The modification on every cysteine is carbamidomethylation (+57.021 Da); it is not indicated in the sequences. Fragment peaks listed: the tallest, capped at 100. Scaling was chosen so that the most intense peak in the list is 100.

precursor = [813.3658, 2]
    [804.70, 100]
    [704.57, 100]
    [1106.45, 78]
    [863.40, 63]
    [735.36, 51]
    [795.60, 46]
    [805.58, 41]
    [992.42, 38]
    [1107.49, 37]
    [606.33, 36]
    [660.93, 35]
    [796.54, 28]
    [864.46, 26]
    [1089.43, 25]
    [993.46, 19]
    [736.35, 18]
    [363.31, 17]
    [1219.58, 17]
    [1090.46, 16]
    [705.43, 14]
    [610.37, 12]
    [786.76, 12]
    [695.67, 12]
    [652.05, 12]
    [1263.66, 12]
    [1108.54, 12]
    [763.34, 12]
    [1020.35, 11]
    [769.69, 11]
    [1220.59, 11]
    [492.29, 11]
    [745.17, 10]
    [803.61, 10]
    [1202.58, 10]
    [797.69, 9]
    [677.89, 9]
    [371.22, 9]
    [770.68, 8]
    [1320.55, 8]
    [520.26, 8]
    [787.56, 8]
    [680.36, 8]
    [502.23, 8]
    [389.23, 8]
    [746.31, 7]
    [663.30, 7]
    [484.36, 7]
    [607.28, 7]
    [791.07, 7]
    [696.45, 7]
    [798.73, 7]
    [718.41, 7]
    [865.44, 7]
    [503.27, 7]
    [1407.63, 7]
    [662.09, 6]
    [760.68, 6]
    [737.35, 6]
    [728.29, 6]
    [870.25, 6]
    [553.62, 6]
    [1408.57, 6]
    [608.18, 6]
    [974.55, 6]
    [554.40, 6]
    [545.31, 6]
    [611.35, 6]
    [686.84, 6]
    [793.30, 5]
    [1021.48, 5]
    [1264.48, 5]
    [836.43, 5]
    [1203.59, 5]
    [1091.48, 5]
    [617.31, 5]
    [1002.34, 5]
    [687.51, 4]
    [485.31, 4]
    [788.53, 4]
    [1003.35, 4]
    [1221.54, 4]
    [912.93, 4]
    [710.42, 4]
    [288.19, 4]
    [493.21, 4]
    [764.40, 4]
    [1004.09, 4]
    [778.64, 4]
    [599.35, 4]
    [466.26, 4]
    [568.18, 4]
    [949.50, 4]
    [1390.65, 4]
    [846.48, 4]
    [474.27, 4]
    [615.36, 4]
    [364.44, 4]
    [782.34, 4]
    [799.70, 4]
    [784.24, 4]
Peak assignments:
363.31 y3
492.29 y4
606.33 y5
735.36 y6
863.40 y7
992.42 y8
1106.45 y9
1219.58 y10
610.37 y10++
1320.55 y11
660.93 y11++
1407.63 y12
704.57 y12++
520.26 b5
763.34 b7
1020.35 b9
1263.66 b11
474.27 y4-H2O
846.48 y7-NH3
974.55 y8-H2O
1089.43 y9-NH3
1202.58 y10-NH3
652.05 y11-H2O++
1390.65 y12-NH3
288.19 b3-H2O
389.23 b4-H2O
502.23 b5-H2O
617.31 b6-NH3
804.70 precursor-H2O++
364.44 y3 13C
493.21 y4 13C
607.28 y5 13C
736.35 y6 13C
764.40 b7 13C
864.46 y7 13C
993.46 y8 13C
1021.48 b9 13C
1090.46 y9-NH3 13C
1107.49 y9 13C
1203.59 y10-NH3 13C
1220.59 y10 13C
1264.48 b11 13C
1408.57 y12 13C
Best match: SMSTLNEKENEMGR
Estimated confidence: confident, 99%
Modifications: none; Formula: C63H108N20O26S2; Calculated monoisotopic mass: 1624.7185 Da; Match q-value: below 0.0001; Residues the ladder does not order: S1-M2, M12-R14

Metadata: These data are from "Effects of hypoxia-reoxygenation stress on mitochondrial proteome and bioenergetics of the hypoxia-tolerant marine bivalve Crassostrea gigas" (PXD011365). Sampled organism(s): Magallana gigas. Sample conditions: material: gill mitochondria; extract: phosphoprotein-enriched mitochondrial proteins. The digest was prepared with trypsin. Low-resolution MS/MS; allow 0.5 m/z on fragment masses.